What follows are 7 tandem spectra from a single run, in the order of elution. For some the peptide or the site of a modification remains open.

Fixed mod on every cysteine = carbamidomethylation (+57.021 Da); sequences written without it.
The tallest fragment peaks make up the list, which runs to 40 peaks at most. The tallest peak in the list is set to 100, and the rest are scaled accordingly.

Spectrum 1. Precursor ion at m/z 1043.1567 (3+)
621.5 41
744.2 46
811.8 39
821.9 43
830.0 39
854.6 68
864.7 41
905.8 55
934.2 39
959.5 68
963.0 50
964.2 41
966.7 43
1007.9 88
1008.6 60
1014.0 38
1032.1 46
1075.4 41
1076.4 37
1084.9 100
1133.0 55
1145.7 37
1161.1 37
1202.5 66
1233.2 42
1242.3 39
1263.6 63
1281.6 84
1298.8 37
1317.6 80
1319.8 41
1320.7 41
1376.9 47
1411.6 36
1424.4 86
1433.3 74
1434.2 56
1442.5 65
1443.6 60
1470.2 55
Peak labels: 959.5 y8, 1317.6 y12, 1145.7 b11, 744.2 b14²⁺, 905.8 b16²⁺, 934.2 b17²⁺, 1084.9 b20²⁺, 1242.3 b23²⁺, 1442.5 b26²⁺
First choice: ETASVNATHHPILDYCGGEDSVEWTIPK with an M+1 precursor, weak; alternatively ETASVN[Deamidated]ATHHPILDYCGGEDSVEWTIPK, very weak
A deamidated peptide is hard to tell from a heavier isotope of the unmodified one.

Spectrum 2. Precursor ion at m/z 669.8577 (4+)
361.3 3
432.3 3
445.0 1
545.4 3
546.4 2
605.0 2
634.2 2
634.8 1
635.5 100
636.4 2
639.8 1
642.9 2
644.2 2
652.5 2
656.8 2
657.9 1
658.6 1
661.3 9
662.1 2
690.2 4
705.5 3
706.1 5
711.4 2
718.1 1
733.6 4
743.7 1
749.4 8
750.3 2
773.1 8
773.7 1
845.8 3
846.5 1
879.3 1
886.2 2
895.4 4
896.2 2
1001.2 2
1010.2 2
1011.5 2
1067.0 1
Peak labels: 361.3 y3, 432.3 y4, 545.4 y5, 605.0 y11²⁺, 845.8 y15²⁺, 895.4 y16²⁺, 1001.2 b18-H2O²⁺, 546.4 y5 iso1
First choice: EHGILQPLVVRPENN[Deamidated]GYTIIAGER, weak; alternatively EHGILQPLVVRPEN[Deamidated]NGYTIIAGER, very weak
Localization is not certain.

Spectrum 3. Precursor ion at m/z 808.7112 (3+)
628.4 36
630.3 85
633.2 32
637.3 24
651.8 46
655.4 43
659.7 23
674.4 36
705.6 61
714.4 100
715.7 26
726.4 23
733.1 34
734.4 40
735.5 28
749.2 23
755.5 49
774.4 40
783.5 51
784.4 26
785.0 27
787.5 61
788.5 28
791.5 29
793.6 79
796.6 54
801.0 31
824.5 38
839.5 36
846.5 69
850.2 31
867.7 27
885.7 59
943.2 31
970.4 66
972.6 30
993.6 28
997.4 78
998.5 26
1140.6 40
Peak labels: 655.4 y5, 726.4 y6, 839.5 y7, 997.4 y9, 824.5 y15²⁺, 633.2 b12²⁺, 714.4 b13²⁺, 793.6 b15²⁺, 850.2 b16²⁺, 885.7 b17²⁺, 943.2 b18²⁺, 993.6 b19²⁺, 637.3 y11²⁺ or y5-H2O, 998.5 y9 iso1
First choice: NHEVSPIGSN[Deamidated]DLYSALADTYEK, weak; alternatively N[Deamidated]HEVSPIGSNDLYSALADTYEK, very weak
Localization is not certain.

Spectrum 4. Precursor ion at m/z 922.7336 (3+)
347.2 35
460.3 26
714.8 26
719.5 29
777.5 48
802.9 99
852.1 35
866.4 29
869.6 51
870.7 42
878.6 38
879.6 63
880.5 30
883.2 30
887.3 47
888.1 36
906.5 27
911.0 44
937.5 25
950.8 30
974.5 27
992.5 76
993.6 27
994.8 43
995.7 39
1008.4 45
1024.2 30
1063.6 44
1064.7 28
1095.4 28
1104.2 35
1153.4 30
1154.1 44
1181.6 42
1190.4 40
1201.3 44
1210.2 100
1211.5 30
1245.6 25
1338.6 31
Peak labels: 347.2 y3, 460.3 y4, 777.5 y7, 878.6 y8, 992.5 y9, 1063.6 y10, 714.8 y13²⁺, 879.6 y17²⁺, 950.8 y19²⁺, 1024.2 y20²⁺, 1190.4 y23²⁺, 719.5 b7, 866.4 b8, 937.5 b9, 1008.4 b10, 1338.6 b14, 852.1 b17²⁺, 887.3 b18²⁺, 994.8 b20²⁺, 1153.4 b23²⁺, 1210.2 b24²⁺, 1245.6 b25²⁺, 974.5 y9-H2O, 1201.3 b24-H2O²⁺, 1104.2 y21²⁺ or b22²⁺, 993.6 y9 iso1, 1064.7 y10 iso1
First choice: LSDAN[Deamidated]GCFAAGDSACGFANTAM[Oxidation]VLAEK with an M+1 precursor, strong

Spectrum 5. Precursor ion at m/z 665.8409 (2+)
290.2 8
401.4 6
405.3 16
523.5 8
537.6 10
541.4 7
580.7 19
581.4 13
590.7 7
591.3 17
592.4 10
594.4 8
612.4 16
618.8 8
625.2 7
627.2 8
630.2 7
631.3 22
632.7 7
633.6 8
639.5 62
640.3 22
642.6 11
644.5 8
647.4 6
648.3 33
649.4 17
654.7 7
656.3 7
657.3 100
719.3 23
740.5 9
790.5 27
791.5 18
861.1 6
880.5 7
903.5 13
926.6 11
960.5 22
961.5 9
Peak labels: 290.2 y2, 405.3 y3, 591.3 y4, 719.3 y5, 790.5 y6, 903.5 y7, 960.5 y8, 537.6 y9²⁺, 541.4 b6, 612.4 b7, 740.5 b8, 926.6 b9, 523.5 b6-H2O, 594.4 b7-H2O, 657.3 prec-H2O²⁺, 961.5 y8 iso1
First choice: GLSLGLAQWN[Deamidated]DR, very strong

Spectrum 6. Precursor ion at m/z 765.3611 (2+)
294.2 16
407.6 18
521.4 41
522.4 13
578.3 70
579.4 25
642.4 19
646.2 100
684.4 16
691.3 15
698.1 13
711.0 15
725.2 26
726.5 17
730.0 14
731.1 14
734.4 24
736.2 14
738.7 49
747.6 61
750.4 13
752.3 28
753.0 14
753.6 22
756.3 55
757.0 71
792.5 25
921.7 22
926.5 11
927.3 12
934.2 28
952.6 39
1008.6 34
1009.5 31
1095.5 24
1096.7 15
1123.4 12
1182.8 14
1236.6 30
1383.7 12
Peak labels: 294.2 y2, 521.4 y4, 578.3 y5, 691.3 y6, 792.5 y7, 921.7 y8, 1008.6 y9, 1095.5 y10, 1182.8 y11, 642.4 y12²⁺, 952.6 b9, 1123.4 b11, 1236.6 b12, 1383.7 b13, 756.3 prec-H2O²⁺, 579.4 y5 iso1
First choice: N[Deamidated]MTSSSETIGNIFK, very strong

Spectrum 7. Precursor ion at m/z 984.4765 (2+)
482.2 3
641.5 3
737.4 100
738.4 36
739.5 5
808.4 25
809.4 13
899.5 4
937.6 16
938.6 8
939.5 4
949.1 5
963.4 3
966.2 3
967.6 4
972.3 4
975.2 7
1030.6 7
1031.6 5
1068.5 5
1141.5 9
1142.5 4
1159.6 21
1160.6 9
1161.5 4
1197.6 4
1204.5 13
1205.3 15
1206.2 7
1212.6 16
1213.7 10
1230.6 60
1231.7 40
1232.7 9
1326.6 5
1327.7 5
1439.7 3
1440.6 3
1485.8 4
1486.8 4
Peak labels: 482.2 y4, 737.4 y7, 808.4 y8, 937.6 y9, 1068.5 y10, 1197.6 y11, 1326.6 y12, 1439.7 y13, 641.5 b6, 899.5 b8, 1030.6 b9, 1159.6 b10, 1230.6 b11, 1327.7 b12, 1485.8 b14, 1141.5 b10-H2O, 1212.6 b11-H2O, 975.2 prec-H2O²⁺, 738.4 y7 iso1, 809.4 y8 iso1, 938.6 y9 iso1, 1031.6 b9 iso1, 1142.5 b10-H2O iso1, 1160.6 b10 iso1, 1213.7 b11-H2O iso1, 1231.7 b11 iso1, 1440.6 y13 iso1, 1486.8 b14 iso1
First choice: SLDVLIEEMEAPGTYSGR with an M+1 precursor, very strong

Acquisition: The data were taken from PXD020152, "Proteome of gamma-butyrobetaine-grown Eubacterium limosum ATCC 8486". Species: Eubacterium limosum. Protein cleavage by trypsin. For these measurements the instrument was Orbitrap Fusion. The fragment scans are low resolution (about ±0.5 m/z).